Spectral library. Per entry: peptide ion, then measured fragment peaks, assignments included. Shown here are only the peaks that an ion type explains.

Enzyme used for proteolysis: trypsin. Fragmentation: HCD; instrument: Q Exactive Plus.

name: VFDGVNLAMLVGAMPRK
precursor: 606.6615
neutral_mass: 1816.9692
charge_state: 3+
m_z: [129.101, 147.112, 200.138, 214.117, 219.147, 228.132, 247.142, 272.122, 299.169, 383.236, 386.163, 400.264, 602.341, 650.860, 659.360, 758.428, 786.417, 871.512, 1002.551, 1073.588, 1186.672, 1300.712]
abundance: [15, 7, 7, 6, 93, 11, 16, 9, 9, 7, 9, 21, 14, 7, 100, 65, 12, 46, 59, 63, 15, 13]
ion: ["y1-H2O", "y1", "internal-NL-CO", "internal-VN", "a2", "internal-NL", "b2", "internal-DGV", "internal-NLA", "y3-NH3", "internal-DGVN", "y3", "y5", "y12++", "y6", "y7", "y15++", "y8", "y9", "y10", "y11", "y12"]
Match confidence: firm

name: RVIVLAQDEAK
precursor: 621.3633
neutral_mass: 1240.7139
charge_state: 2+
m_z: [86.097, 101.071, 101.107, 102.055, 129.102, 130.086, 147.112, 200.139, 201.123, 218.149, 329.181, 468.326, 581.412, 612.852, 652.447, 780.500, 895.535, 1024.576, 1067.601, 1095.616]
abundance: [53, 8, 7, 24, 100, 45, 76, 9, 8, 34, 13, 12, 20, 13, 19, 9, 37, 35, 9, 18]
ion: ["L/I immonium", "Q immonium", "K immonium", "E immonium", "y1-H2O", "y1-NH3", "y1", "y2-H2O", "y2-NH3", "y2", "y3-H2O", "b4", "b5", "precursor-NH3++", "b6", "b7", "b8", "b9", "y10-H2O", "b10"]
Match confidence: firm

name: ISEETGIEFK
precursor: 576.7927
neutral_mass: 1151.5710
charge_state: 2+
m_z: [84.044, 84.081, 86.096, 102.055, 120.080, 129.102, 130.085, 143.117, 147.112, 159.076, 171.112, 173.127, 183.112, 189.085, 201.122, 217.080, 294.179, 405.211, 423.223, 567.790, 593.325, 694.374, 823.412, 952.452, 1039.490]
abundance: [8, 21, 100, 12, 17, 34, 11, 5, 19, 3, 4, 15, 5, 3, 12, 4, 7, 6, 5, 4, 5, 7, 7, 5, 11]
ion: ["E-H2O immonium", "K-NH3 immonium", "L/I immonium", "E immonium", "F immonium", "y1-H2O", "y1-NH3", "internal-GI-CO", "y1", "internal-TG", "internal-GI", "a2", "b2-H2O", "internal-SE-CO", "b2", "internal-SE", "y2", "y3-H2O", "y3", "precursor-H2O++", "y5", "y6", "y7", "y8", "y9"]
Match confidence: firm

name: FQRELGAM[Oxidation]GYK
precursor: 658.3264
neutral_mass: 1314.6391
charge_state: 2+
m_z: [101.071, 102.055, 120.080, 129.102, 130.086, 136.075, 147.112, 310.175, 367.196, 432.234, 626.324, 649.317, 731.374, 774.417, 802.417, 942.468, 949.442, 1006.464, 1169.531]
abundance: [3, 4, 14, 41, 18, 32, 31, 8, 10, 4, 100, 5, 4, 4, 13, 12, 3, 8, 4]
ion: ["Q immonium", "E immonium", "F immonium", "y1-H2O", "y1-NH3", "Y immonium", "y1", "y2", "y3", "b3", "precursor-CH4SO++", "precursor-H2O++", "b6", "a7", "b7", "b9-CH4SO", "b8", "b9", "b10"]
Match confidence: firm

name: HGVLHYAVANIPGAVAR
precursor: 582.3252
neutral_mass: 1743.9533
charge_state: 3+
m_z: [136.075, 143.117, 155.081, 171.112, 175.118, 226.117, 272.651, 285.670, 354.183, 389.701, 407.239, 439.236, 473.282, 474.754, 531.774, 544.297, 553.309, 570.333, 683.417, 707.355, 778.397, 797.459, 868.497, 948.498, 1062.541]
abundance: [58, 13, 7, 8, 15, 8, 22, 16, 33, 58, 12, 27, 18, 18, 14, 25, 7, 100, 8, 8, 11, 16, 18, 7, 12]
ion: ["Y immonium", "internal-AV-CO", "internal-PG", "internal-AV", "y1", "internal-PGA", "b5++", "y6++", "b6++", "b7++", "b4", "b8++", "y5", "b9++", "b10++", "b5", "y6-NH3", "y6", "y7", "b6", "b7", "y8", "y9", "b9", "b10"]
Match confidence: firm